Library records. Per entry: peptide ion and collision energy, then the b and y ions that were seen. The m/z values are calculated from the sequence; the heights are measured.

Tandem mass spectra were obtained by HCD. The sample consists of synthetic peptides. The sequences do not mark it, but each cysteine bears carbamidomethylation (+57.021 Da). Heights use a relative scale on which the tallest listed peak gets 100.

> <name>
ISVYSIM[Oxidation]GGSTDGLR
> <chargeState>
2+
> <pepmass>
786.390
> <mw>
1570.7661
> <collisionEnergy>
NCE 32
175.12   49 y1,
201.12   100 b2,
300.19   20 b3,
345.22   31 y3,
455.21   19 y9^2+,
460.25   3 y4,
463.26   3 b4,
511.75   4 y10^2+,
550.29   4 b5,
555.27   3 y11^2+,
561.30   9 y5,
636.80   2 y12^2+,
648.33   8 y6,
705.35   13 y7,
762.37   37 y8,
909.41   28 y9,
1022.49   9 y10,
1109.53   23 y11,
1272.59   12 y12
$$$$

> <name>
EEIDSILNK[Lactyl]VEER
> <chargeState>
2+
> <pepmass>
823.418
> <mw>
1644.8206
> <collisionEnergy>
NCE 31
175.12   100 y1,
259.09   72 b2,
304.16   33 y2,
372.18   8 b3,
433.20   27 y3,
487.20   3 b4,
532.27   42 y4,
574.24   22 b5,
580.32   3 y9^2+,
687.32   10 b6,
732.39   35 y5,
800.40   18 b7,
846.43   85 y6,
914.45   21 b8,
959.52   89 y7,
1072.60   15 y8,
1114.56   3 b9,
1159.63   68 y9,
1213.63   2 b10,
1274.66   32 y10
$$$$

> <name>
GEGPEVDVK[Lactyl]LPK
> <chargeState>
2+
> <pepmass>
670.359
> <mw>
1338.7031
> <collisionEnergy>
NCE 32
147.11   33 y1,
187.07   28 b2,
244.17   100 y2,
341.15   1 b4,
357.25   28 y3,
470.19   6 b5,
548.82   74 y9^2+,
557.37   20 y4,
569.26   8 b6,
577.33   22 y10^2+,
656.43   23 y5,
684.28   1 b7,
771.46   92 y6,
783.35   3 b8,
870.53   58 y7,
983.47   3 b9,
999.57   21 y8,
1096.55   1 b10,
1096.62   5 y9,
1153.65   11 y10
$$$$

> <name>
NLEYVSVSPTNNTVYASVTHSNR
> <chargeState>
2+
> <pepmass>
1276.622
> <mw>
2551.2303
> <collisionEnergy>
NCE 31
175.12   27 y1,
228.13   91 b2,
289.16   10 y2,
357.18   100 b3,
376.19   57 y3,
513.25   40 y4,
520.24   40 b4,
614.30   77 y5,
619.31   70 b5,
706.34   9 b6,
713.37   49 y6,
731.86   15 y13^2+,
800.40   67 y7,
830.91   9 y15^2+,
871.44   45 y8,
874.42   13 y16^2+,
892.44   8 b8,
967.47   28 y18^2+,
989.49   10 b9,
1034.50   8 y9,
1090.54   2 b10,
1098.54   36 y20^2+,
1234.62   7 y11,
1348.66   9 y12,
1419.68   9 b13,
1660.80   75 y15,
1747.84   60 y16,
1933.94   24 y18
$$$$

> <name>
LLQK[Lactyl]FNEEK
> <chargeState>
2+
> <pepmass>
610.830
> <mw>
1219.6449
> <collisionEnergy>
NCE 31
147.11   80 y1,
227.18   56 b2,
276.16   35 y2,
355.23   9 b3,
405.20   8 y3,
497.75   32 y7^2+,
519.24   40 y4,
554.29   27 y8^2+,
555.35   3 b4,
666.31   78 y5,
866.43   64 y6,
945.50   4 b7,
994.48   100 y7,
1107.57   23 y8
$$$$